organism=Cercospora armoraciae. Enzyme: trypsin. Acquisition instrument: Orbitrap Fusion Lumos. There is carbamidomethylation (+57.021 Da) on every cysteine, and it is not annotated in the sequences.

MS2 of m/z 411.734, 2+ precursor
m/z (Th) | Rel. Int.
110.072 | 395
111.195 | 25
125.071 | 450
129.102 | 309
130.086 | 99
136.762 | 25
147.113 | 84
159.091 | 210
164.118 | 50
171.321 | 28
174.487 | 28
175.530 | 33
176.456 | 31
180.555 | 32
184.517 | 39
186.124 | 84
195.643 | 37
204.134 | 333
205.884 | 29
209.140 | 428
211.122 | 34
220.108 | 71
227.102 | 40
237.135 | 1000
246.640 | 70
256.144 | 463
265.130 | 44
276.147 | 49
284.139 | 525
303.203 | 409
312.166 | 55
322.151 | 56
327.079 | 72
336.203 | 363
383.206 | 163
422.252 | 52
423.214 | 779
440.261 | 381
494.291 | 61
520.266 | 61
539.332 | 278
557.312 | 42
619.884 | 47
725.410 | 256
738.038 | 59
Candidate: PWVHVGK
Certainty: 0.99
Alternative assignments: n/a
Modifications: none | Chemical formula: C40H59N11O8 | Calculated mass: 821.4548 Da | Intensity explained: 82% | Bond coverage: 6 of 6 | Neutral mass: 821.453 Da | Residues the ladder does not order: none
Fragment assignments:
| m/z | ion |
|---|---|
| 147.11 | y1 |
| 204.13 | y2 |
| 303.20 | y3 |
| 440.26 | y4 |
| 539.33 | y5 |
| 725.41 | y6 |
| 284.14 | b2 |
| 383.21 | b3 |
| 520.27 | b4 |
| 129.10 | y1-18 |
| 130.09 | y1-17 |
| 186.12 | y2-18 |
| 422.25 | y4-18 |
| 256.14 | a2 |
| 209.14 | internal VH-28 |
| 237.14 | internal VH |
| 336.20 | internal VHV |
| 423.21 | internal WVH |
| 110.07 | Imm-H |
| 159.09 | Imm-W |